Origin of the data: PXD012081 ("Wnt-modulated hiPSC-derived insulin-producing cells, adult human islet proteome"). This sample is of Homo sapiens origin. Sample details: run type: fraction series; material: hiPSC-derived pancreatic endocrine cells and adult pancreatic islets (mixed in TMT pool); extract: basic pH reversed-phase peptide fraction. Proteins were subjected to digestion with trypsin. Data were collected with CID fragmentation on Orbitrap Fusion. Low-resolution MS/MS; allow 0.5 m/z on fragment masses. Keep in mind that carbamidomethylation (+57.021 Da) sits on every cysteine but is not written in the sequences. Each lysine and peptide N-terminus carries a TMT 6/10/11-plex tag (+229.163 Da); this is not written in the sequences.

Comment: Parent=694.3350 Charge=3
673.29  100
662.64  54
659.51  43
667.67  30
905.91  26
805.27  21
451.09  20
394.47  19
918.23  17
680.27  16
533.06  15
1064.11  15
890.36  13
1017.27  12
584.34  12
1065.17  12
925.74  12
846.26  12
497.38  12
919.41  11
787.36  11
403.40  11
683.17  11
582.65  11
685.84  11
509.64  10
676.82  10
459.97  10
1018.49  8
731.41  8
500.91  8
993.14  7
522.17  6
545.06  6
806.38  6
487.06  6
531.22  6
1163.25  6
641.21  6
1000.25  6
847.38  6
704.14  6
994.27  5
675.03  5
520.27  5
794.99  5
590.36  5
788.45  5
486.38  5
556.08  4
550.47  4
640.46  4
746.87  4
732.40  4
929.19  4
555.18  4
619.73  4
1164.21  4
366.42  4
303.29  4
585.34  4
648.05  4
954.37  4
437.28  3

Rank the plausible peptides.
SASDNTLVAM(ox)DFSGHAGR (prob. 99%)

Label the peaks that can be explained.
459.97 -> y13(3+) or b7(2+) | 497.38 -> y9(2+) or y5 | 533.06 -> y10(2+) | 582.65 -> y11(2+) | 584.34 -> y6 | 585.34 -> y6 M+1 | 590.36 -> b4 | 680.27 -> y13-H2O(2+) | 704.14 -> b5 | 731.41 -> y7 | 732.40 -> y7 M+1 | 787.36 -> b6-H2O | 788.45 -> b6-H2O M+1 | 805.27 -> b6 | 806.38 -> b6 M+1 | 846.26 -> y8 | 890.36 -> a7 or b15(2+) | 918.23 -> b7 | 919.41 -> b7 M+1 | 925.74 -> b16(2+) | 1017.27 -> b8 | 1064.11 -> y10 | 1065.17 -> y10 M+1

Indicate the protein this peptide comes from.
Growth factor receptor-bound protein 7 (GRB7, Q14451), residues 366 to 383.

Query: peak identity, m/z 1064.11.
The signal at m/z 1064.11 is annotated y10: the last 10 residues (AMDFSGHAGR), charge 1+.

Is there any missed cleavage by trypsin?
Missed cleavages: none.

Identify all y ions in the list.
y6, y7, y8, y10 and y11.